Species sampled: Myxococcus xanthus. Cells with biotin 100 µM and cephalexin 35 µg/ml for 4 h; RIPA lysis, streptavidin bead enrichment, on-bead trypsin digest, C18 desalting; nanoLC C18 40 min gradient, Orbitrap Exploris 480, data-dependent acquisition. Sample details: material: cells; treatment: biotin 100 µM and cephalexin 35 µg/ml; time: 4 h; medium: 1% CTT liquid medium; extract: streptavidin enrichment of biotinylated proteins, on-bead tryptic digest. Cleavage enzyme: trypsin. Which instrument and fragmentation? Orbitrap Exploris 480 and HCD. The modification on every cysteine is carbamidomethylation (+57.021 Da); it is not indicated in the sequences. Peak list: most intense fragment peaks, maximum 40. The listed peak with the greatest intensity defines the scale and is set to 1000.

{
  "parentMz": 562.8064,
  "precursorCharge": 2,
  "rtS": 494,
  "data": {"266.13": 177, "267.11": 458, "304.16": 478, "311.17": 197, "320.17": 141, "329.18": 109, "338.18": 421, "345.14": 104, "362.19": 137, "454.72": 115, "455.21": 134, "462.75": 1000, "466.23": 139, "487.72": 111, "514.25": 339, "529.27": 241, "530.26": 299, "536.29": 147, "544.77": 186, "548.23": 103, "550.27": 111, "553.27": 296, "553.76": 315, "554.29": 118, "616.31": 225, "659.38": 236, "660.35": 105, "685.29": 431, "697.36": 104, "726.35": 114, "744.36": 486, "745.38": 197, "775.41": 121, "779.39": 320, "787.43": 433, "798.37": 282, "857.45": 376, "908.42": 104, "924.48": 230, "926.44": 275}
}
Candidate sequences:
1. SLHQVQSTPK (confidence 90%)
PTMs: none; Molecular formula: C48H81N15O16; Calculated monoisotopic mass: 1123.5986 Da; Precursor mass error: -0.3 ppm; Bond coverage: 3 of 9; Precursor neutral mass: 1123.598 Da; Residues the ladder does not order: S1-L2, V5-K10
Peak identities:
ion	m/z
y6	659.38
y7	787.43
y8	924.48
y8 2+	462.75
b3	338.18
b3-H2O	320.17
parent-NH3 2+	554.29
Probably co-isolated: VTQLHEDER (2+, m/z 563.78): y2 304.16, b3 329.18, y4 548.23, y6 798.37, y7 926.44